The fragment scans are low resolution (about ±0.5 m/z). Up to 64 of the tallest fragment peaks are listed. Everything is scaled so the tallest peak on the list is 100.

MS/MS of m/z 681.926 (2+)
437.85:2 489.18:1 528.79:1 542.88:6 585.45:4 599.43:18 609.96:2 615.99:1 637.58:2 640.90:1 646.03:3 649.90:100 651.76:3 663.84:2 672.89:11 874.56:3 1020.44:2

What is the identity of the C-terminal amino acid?
M = methionine.

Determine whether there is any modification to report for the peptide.
Yes (a TMT 6/10/11-plex tag on the N-terminus, a TMT 6/10/11-plex tag on K4 and oxidation on M8).

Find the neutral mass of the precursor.
1361.837 Da [(m/z − 1.00728) × 2].

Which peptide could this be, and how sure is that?
[TMT6plex]-LSSK[TMT6plex]PIIM[Oxidation], 99%

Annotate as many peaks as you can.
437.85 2 b4^2+
489.18 1 unassigned
528.79 1 unassigned
542.88 6 b6^2+
585.45 4 unassigned
599.43 18 b7^2+
609.96 2 unassigned
615.99 1 unassigned
637.58 2 unassigned
640.90 1 unassigned
646.03 3 unassigned
649.90 100 unassigned
651.76 3 unassigned
663.84 2 unassigned
672.89 11 prec-H2O^2+
874.56 3 b4
1020.44 2 unassigned

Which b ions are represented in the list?
b4, b6 and b7.

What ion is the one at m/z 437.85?
m/z 437.85 represents b4^2+, namely the first 4 residues (LSSK), charge 2+.

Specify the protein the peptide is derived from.
SAGA complex subunit SPT3 (SPT3, P06844), residues 330 to 337.